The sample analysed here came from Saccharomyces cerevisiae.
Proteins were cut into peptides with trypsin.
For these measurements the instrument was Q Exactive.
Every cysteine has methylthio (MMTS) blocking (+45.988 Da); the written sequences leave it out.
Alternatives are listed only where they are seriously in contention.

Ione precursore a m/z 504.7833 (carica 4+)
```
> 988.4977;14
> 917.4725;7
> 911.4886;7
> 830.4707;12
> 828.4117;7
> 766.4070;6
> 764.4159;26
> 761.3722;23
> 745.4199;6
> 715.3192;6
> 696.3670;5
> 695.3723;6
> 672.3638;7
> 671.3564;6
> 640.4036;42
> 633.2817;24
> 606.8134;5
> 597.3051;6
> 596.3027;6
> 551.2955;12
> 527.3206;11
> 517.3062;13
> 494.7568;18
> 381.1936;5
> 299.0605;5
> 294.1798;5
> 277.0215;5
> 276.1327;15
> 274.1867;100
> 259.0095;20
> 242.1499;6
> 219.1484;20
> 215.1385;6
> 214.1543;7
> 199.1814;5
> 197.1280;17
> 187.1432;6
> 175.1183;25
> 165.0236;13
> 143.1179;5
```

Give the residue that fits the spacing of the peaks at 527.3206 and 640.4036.
The observed gap, 113.0830, agrees with the residue mass of leucine or isoleucine (L/I), 113.0841.

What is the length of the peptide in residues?
Residues: 18.

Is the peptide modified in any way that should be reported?
No reportable modification.

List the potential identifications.
KILDGIFQIAGVKDEDVR
Certainty: very strong
Also possible: none

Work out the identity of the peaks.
{"274.1867": "y2", "640.4036": "b6", "175.1183": "y1", "633.2817": "y5", "761.3722": "y6", "494.7568": "y9²⁺", "276.1327": "int FQ", "988.4977": "y9", "551.2955": "y10²⁺", "527.3206": "b5", "214.1543": "int QI-CO", "917.4725": "y8", "242.1499": "int QI", "381.1936": "y6²⁺", "606.8134": "y11-NH3²⁺"}

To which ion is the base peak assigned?
m/z 274.1867 is assigned as y2, that is, the last 2 residues (VR), charge 1+.

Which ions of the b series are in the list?
b5 and b6.